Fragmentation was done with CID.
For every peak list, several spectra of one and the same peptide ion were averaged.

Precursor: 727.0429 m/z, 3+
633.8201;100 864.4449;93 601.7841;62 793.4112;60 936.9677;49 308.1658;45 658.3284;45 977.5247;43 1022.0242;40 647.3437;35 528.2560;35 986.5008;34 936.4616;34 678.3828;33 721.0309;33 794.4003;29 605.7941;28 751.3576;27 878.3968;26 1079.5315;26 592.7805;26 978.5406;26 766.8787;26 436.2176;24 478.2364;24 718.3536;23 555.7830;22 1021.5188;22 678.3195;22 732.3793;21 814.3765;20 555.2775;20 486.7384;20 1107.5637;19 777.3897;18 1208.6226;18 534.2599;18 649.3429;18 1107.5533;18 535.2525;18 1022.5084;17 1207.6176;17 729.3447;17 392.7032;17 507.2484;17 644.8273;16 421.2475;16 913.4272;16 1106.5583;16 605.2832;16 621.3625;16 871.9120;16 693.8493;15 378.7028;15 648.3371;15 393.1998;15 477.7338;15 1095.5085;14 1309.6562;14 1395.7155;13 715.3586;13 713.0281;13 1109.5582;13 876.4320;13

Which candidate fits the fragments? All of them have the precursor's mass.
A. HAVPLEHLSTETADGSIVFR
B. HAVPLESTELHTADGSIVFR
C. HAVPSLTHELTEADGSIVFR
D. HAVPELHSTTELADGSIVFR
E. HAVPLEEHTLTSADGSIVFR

Final answer: D, HAVPELHSTTELADGSIVFR.

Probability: 99%
Ions assigned: 421.2475 -> y3, 621.3625 -> y5, 678.3828 -> y6, 793.4112 -> y7, 864.4449 -> y8, 977.5247 -> y9, 1106.5583 -> y10, 1207.6176 -> y11, 766.8787 -> y14++, 936.4616 -> y17++, 1021.5188 -> y19++, 308.1658 -> b3, 534.2599 -> b5, 647.3437 -> b6, 392.7032 -> b7++, 436.2176 -> b8++, 486.7384 -> b9++, 601.7841 -> b11++, 658.3284 -> b12++, 693.8493 -> b13++, 751.3576 -> b14++, 477.7338 -> b9-H2O++, 528.2560 -> b10-H2O++, 592.7805 -> b11-H2O++, 814.3765 -> b16-H2O++, 721.0309 -> precursor-H2O+++, 393.1998 -> b7++ isotope, 648.3371 -> b6 isotope, 936.9677 -> y17++ isotope, 978.5406 -> y9 isotope, 1022.0242 -> y19++ isotope, 1107.5533 -> y10 isotope, 1107.5637 -> y10 isotope, 1208.6226 -> y11 isotope